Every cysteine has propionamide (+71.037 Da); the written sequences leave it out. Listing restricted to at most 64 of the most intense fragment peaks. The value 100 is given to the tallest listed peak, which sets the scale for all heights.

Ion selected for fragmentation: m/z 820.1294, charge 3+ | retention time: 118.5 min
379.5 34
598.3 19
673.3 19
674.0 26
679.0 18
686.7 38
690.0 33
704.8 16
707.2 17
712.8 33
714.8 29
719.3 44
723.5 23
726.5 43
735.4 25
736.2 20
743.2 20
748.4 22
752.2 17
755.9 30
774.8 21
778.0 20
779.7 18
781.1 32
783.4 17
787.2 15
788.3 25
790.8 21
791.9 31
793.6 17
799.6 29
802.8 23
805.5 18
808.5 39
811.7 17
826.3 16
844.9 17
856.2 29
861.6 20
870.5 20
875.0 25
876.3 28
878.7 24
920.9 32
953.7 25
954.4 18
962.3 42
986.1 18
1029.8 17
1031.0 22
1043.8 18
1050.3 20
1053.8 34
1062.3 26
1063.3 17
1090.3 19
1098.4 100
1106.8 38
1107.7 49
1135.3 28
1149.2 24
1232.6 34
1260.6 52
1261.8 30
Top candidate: VYAGNNEIPKVLN[+0.9840]GLGVAIISTSK
Probability: 0.55
Also possible: VYAGNNEIPKVLNGLGVAIISTSK picked at isotope +1 (0.05)
Measured neutral mass: 2457.366 Da
Peak assignments (best match): {"y22(2+)": 1098.4, "y7": 719.3, "b19(2+)": 962.3, "y14(2+)": 686.7, "b21-H2O(2+)": 1053.8, "y20(3+)": 690.0, "y18(2+)": 920.9, "y16(2+)": 799.6, "y17(2+)": 856.2, "b19-H2O(2+)": 953.7, "b7": 748.4, "b17(2+)": 870.5, "b14(2+)": 736.2, "b8 or b17-H2O(2+)": 861.6}

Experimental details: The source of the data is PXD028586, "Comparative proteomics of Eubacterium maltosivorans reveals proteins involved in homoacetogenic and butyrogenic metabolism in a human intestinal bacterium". The material is from Eubacterium maltosivorans. Recorded for this sample: material: cells; time: late exponential phase. Protein digestion was performed with trypsin. For these measurements the instrument was LTQ Orbitrap and fragmentation was done by CID. Fragment masses are of low resolution, good to about 0.5 m/z.